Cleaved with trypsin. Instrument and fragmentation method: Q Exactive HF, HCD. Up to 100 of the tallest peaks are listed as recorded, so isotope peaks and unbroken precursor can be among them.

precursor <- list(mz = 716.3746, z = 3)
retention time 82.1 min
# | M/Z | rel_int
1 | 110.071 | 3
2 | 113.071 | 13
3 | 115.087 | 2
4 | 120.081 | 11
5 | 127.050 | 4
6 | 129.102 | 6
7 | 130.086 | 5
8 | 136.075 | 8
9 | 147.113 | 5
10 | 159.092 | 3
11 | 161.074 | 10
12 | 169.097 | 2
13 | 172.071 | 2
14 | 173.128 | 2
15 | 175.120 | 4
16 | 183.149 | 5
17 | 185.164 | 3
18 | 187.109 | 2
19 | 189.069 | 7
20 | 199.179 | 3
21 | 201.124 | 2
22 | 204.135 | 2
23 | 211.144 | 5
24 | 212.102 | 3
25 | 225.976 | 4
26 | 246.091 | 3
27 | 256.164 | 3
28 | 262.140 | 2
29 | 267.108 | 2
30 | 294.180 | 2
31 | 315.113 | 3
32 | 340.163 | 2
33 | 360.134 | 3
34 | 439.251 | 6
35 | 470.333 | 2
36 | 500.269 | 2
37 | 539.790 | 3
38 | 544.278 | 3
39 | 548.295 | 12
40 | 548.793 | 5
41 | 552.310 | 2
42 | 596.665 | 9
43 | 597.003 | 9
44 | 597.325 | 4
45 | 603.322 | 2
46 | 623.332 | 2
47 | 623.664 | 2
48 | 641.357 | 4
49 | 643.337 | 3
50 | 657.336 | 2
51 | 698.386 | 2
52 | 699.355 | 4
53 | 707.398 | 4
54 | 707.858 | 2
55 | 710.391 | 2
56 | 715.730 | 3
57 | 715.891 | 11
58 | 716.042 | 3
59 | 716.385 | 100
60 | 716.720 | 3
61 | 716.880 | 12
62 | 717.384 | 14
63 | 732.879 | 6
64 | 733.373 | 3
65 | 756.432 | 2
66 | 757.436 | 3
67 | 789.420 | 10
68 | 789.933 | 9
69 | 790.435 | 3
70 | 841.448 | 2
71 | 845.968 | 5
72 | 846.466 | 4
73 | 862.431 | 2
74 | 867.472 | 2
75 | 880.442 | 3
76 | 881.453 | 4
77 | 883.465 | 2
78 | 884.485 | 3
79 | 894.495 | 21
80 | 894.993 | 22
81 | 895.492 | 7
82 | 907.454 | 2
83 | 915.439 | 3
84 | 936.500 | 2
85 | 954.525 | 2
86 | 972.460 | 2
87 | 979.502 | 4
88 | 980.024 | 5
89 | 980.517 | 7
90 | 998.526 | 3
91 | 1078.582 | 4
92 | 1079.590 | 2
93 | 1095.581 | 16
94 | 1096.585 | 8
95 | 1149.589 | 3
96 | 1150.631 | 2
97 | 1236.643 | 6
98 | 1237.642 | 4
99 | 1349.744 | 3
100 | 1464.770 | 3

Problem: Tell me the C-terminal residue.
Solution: That is lysine (K).

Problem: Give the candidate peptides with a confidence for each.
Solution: GMGNPLLDISAVVDKDFLDK
Confidence: 0.99
Close rivals: none in contention

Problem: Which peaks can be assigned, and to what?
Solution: 120.081 = immonium F, 129.102 = y1-H2O, 130.086 = y1-NH3, 147.113 = y1, 161.074 = a2, 189.069 = b2, 246.091 = b3, 262.140 = y2, 360.134 = b4, 539.790 = y9^2, 732.879 = y13^2, 789.420 = y14^2, 845.968 = y15^2, 846.466 = y15^2 13C, 862.431 = y7-H2O, 880.442 = y7, 894.495 = y16^2, 894.993 = y16^2 13C, 895.492 = y16^2 13C2, 979.502 = y8, 980.024 = y18^2, 980.517 = y18^2 13C, 1078.582 = y9, 1079.590 = y9 13C, 1236.643 = y11, 1237.642 = y11 13C, 1349.744 = y12, 1464.770 = y13

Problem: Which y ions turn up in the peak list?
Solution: y1, y2, y7, y8, y9, y11, y12, y13, y14, y15, y16 and y18.

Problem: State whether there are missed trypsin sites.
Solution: 1 altogether: after K15.

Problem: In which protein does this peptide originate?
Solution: Adenosine kinase (F2P81_022391, A0A6A4S1J4), residues 1068 to 1087 (other genes whose proteins hold it: 4).